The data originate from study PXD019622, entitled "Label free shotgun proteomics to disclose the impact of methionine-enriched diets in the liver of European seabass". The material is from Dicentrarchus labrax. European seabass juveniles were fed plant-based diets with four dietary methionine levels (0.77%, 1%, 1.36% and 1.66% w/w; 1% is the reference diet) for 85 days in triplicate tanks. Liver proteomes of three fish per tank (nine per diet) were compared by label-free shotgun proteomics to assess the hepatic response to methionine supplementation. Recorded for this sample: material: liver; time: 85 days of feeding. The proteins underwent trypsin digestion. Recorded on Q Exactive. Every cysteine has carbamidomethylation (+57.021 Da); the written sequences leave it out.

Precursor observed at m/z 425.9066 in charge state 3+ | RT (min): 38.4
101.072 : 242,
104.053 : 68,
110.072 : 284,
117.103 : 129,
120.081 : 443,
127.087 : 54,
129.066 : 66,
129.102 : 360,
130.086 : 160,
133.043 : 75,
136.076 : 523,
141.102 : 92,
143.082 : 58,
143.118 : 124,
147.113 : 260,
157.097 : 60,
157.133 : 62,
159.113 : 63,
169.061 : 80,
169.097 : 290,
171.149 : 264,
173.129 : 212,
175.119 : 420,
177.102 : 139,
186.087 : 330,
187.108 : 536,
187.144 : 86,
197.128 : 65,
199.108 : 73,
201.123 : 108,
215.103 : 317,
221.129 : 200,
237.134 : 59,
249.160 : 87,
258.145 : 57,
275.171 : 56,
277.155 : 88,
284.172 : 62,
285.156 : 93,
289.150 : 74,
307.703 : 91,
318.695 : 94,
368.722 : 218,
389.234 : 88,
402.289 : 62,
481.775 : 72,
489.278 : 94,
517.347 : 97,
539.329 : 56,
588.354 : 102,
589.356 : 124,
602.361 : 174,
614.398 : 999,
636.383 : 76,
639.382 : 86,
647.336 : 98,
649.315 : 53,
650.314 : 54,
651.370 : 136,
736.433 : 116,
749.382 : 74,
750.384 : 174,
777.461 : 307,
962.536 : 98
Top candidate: VDVGQYPTIKR
Posterior probability: 0.99
Mods: none
Precursor mass error: -0.2 ppm
Intensity explained: 37%
Bonds covered: 6 of 10
From protein: Maleylacetoacetate isomerase (gstz1, A0A8P4G375)
Residues: 178-188
Peak identities: 101.072 [Q immonium], 136.076 [Y immonium], 175.119 [y1], 187.108 [a2], 215.103 [b2], 285.156 [internal VGQ], 307.703 [y5++], 389.234 [y6++], 481.775 [y8++], 517.347 [y4], 614.398 [y5], 777.461 [y6], 962.536 [y8]